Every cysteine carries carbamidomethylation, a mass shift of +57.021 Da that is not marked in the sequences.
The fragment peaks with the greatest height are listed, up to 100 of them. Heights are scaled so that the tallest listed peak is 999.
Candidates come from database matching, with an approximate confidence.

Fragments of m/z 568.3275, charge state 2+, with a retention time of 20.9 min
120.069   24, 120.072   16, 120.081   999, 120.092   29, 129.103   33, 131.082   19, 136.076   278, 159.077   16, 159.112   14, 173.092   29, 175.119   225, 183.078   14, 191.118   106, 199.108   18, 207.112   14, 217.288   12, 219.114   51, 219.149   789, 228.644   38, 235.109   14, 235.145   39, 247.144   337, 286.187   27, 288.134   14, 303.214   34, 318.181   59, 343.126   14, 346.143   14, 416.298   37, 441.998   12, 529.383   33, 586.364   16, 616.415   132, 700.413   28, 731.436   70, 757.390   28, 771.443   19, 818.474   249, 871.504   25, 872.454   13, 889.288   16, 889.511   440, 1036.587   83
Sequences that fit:
#1 VFASDSIIKR (confidence 0.99)
Monoisotopic mass: 1134.6397 Da
Intensity explained: 83%
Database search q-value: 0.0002
Peaks accounted for: 120.081 imm. F, 219.149 a2, 889.511 y8, 247.144 b2, 818.474 y7, 175.119 y1, 616.415 y5, 191.118 internal FA-CO, 1036.587 y9, 731.436 y6, 318.181 b3, 219.114 internal FA, 416.298 y3, 303.214 y2, 529.383 y4, 286.187 y2-NH3, 871.504 y8-H2O, 131.082 internal AS-CO, 159.077 internal AS

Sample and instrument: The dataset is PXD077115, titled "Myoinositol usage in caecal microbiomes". The sample material stems from Gallus gallus. The study asks how gut bacteria of laying hens use myo-inositol, using anaerobic enrichment cultures from ileal and caecal digesta of three hens grown in minimal medium without myo-inositol, with unlabelled myo-inositol or with 13C-labelled myo-inositol. Cultures were sampled over a 36 h time course for metaproteomics with protein stable-isotope probing and 13C-NMR metabolomics. Sample conditions: material: enrichment culture cell pellet from caecal digesta; treatment: 13C-labelled myo-inositol, 1 mM; dose: 1 mM; time: 8 hour incubation; medium: anaerobic minimal medium, 39 °C. Digestion: trypsin. Instrument: Q Exactive HF; fragmentation: HCD.